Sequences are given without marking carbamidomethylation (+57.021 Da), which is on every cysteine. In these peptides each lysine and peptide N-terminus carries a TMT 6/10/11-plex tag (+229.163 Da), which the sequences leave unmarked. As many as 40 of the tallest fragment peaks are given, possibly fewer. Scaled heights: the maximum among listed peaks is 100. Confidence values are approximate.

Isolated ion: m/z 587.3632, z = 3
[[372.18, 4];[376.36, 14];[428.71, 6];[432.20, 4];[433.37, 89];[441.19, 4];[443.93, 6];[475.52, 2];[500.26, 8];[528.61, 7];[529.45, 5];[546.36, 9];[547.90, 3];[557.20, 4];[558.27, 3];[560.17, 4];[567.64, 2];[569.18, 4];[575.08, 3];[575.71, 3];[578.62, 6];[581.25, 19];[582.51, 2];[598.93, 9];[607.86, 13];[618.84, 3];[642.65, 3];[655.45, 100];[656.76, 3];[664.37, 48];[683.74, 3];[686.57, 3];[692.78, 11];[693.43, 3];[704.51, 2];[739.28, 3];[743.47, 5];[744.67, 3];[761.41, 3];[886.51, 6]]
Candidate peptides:
1) EAVPLFIGGTLGK, probability 99%
Modifications: only the fixed ones; Molecular formula: C77[13C]8H140N16[15N]2O21; Monoisotopic mass: 1759.0650 Da; Mass error: +1.6 ppm; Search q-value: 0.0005; Protein match: Tetratricopeptide repeat protein 27 (PAPYR_2013, A0ABQ8UQM0); Residues: 67-79
Labelled peaks: {"376.36": "y1", "433.37": "y2", "546.36": "y3", "598.93": "b10-H2O 2+", "655.45": "b11-H2O 2+", "664.37": "b11 2+", "692.78": "y12-H2O 2+ or b12 2+", "704.51": "y5", "761.41": "y6", "886.51": "b6"}

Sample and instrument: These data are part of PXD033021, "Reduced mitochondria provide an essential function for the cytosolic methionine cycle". The material is from Paratrimastix pyriformis. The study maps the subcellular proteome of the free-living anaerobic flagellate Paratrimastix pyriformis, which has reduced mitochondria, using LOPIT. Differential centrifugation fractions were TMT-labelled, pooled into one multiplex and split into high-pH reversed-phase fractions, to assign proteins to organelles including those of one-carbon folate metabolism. Experimental condition: material: cells; tmt channels: differential centrifugation subcellular fractions (LOPIT). Digested with trypsin. Acquisition: CID on Orbitrap Fusion. Low-resolution MS/MS; allow 0.5 m/z on fragment masses.